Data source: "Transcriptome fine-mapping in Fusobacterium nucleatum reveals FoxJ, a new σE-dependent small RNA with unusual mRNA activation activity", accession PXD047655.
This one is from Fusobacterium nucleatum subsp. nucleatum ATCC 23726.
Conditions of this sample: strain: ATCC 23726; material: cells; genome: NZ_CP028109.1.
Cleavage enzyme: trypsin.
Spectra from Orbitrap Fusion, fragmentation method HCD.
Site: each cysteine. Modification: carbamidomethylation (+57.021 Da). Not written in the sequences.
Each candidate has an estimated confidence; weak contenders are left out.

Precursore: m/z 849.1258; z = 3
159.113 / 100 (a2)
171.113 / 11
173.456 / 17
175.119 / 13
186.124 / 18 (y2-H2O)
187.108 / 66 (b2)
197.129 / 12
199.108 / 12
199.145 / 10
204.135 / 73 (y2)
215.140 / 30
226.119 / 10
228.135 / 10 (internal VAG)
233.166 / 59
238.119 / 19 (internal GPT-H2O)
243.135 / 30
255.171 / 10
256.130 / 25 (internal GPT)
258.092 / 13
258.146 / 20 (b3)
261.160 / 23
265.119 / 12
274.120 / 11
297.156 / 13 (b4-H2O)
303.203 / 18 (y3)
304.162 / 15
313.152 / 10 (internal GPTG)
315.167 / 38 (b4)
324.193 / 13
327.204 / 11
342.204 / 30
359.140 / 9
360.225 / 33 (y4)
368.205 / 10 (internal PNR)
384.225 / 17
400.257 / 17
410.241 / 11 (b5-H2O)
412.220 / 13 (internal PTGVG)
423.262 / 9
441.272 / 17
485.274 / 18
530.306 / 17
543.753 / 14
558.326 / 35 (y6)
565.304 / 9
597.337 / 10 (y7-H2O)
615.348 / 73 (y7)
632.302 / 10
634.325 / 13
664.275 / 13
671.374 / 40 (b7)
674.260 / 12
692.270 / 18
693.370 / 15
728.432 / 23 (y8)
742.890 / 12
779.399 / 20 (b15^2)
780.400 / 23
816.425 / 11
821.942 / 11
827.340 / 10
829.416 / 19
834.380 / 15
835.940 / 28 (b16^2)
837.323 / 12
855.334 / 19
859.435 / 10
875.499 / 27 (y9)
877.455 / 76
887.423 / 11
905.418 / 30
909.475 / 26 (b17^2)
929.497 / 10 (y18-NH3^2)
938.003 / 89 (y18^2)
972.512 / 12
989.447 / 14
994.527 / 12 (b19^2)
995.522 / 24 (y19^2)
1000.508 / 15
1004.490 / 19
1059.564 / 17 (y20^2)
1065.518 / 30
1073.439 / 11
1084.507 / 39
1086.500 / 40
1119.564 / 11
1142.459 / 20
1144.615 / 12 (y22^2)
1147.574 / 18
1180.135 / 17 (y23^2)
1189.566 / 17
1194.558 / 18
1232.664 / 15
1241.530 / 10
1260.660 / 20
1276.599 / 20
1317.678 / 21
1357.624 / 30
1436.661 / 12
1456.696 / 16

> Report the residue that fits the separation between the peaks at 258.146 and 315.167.
The distance between the peaks is 57.021, which fits the residue mass of glycine (G), 57.021.

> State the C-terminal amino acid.
Lysine, symbol K.

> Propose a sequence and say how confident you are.
SVAGLKDPNRPMGSFIFLGPTGVGK
Chance of being right: 99%